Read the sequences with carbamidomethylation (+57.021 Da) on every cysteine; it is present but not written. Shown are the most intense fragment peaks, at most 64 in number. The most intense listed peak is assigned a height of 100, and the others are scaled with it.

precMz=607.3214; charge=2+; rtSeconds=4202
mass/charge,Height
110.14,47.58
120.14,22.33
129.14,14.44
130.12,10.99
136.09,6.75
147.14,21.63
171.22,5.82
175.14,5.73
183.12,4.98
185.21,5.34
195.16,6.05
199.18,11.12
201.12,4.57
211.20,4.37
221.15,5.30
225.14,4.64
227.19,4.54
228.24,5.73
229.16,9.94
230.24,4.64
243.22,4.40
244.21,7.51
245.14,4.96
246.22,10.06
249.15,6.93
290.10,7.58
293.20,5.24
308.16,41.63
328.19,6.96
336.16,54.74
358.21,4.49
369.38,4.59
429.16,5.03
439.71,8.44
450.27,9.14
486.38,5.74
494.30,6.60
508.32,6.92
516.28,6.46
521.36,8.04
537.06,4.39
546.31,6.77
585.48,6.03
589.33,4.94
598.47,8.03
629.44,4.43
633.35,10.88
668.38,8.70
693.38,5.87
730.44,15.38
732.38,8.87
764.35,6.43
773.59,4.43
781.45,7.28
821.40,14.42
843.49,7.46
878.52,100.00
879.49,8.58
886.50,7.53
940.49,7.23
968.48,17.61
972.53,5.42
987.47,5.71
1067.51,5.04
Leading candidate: [+26.0157]-DGHPLFAGFVK 0.80
Identified fragments: 110.14: immonium H; 120.14: immonium F; 129.14: y1-H2O; 147.14: y1; 171.22: a2; 199.18: b2; 228.24: y2-H2O; 229.16: y2-NH3; 246.22: y2; 308.16: a3; 336.16: b3; 439.71: y8²⁺; 450.27: y4; 508.32: y9²⁺; 521.36: y5; 546.31: b5; 598.47: p-H2O²⁺; 668.38: y6; 693.38: b6; 764.35: b7; 781.45: y7; 821.40: b8; 878.52: y8; 879.49: y8 M+1; 940.49: a9; 968.48: b9; 1067.51: b10

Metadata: Conditions of this sample: organism: Salmonella enterica serovar Typhimurium; material: cells; medium: M9CA medium with glucose. Cleaved with trypsin. The spectra were recorded on Orbitrap Fusion Lumos. Fragment masses are of low resolution, good to about 0.5 m/z.